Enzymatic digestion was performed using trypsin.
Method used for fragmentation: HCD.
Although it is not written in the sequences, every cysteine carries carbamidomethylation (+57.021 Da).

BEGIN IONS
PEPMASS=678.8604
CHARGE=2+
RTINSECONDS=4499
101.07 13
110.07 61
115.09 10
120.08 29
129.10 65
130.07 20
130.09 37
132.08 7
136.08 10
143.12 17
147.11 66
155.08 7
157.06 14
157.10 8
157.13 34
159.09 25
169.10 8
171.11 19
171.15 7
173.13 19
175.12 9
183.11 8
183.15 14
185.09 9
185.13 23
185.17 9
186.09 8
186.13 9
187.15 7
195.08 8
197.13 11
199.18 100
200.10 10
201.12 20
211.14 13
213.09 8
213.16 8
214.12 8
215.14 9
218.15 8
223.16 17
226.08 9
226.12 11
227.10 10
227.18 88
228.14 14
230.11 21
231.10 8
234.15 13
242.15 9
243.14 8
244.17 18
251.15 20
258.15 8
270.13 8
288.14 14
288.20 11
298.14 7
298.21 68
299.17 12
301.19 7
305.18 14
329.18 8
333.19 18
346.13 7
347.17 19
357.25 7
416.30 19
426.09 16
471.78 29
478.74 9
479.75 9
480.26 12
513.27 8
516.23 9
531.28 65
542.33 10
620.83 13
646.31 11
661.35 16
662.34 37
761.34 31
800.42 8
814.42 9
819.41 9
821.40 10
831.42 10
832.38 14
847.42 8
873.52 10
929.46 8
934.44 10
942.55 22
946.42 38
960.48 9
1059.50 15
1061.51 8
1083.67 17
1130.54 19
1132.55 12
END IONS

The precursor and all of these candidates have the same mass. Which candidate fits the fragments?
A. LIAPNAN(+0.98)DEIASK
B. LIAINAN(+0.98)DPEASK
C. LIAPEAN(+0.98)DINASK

B
Totals of matched b and y ions: 8 for A, 12 for B and 7 for C.

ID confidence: 0.99
Assignments:
- y1, 147.11
- y2, 234.15
- y3, 305.18
- y5, 531.28
- y6, 646.31
- y7, 761.34
- y8, 832.38
- y9, 946.42
- y10, 1059.50
- y11, 1130.54
- b2, 227.18
- b3, 298.21
- y1-H2O, 129.10
- y1-NH3, 130.09
- y5-H2O, 513.27
- a2, 199.18
- int(AIN), 299.17